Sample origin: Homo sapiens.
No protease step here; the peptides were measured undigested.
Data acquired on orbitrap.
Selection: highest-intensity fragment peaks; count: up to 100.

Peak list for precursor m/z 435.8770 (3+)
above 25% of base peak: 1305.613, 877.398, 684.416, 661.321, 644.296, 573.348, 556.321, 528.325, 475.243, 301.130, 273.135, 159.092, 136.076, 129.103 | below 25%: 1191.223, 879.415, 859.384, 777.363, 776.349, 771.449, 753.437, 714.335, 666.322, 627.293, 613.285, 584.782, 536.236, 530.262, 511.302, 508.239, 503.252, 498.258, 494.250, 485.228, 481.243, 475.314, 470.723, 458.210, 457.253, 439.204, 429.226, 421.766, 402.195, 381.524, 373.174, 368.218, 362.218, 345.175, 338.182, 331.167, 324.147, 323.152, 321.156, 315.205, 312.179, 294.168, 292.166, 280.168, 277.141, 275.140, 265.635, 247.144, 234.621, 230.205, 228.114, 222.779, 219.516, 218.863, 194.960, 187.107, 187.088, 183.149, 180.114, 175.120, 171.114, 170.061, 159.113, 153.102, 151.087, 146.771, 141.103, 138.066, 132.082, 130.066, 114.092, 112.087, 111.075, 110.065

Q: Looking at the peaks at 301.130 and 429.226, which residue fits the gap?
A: Gap: 128.096 | Match: lysine (K) | Residue mass: 128.095

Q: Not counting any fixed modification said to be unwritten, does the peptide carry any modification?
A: No, there is none to report.

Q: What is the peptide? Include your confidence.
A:
* HYKTDWHRY, probability 0.99

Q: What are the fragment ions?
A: 338.182 y2, 475.243 y3, 661.321 y4, 331.167 y4^2+, 776.349 y5, 877.398 y6, 439.204 y6^2+, 503.252 y7^2+, 584.782 y8^2+, 301.130 b2, 429.226 b3, 265.635 b4^2+, 323.152 b5^2+, 321.156 y2-17, 458.210 y3-17, 644.296 y4-17, 859.384 y6-18, 494.250 y7-18^2+, 627.293 b5-18, 273.135 a2, 1305.613 p, 292.166 internal-YK, 294.168 internal-HR, 324.147 internal-WH, 345.175 internal-KTD, 508.239 internal-YKTD, 112.087 immonium R-17, 136.076 immonium Y, 159.092 immonium W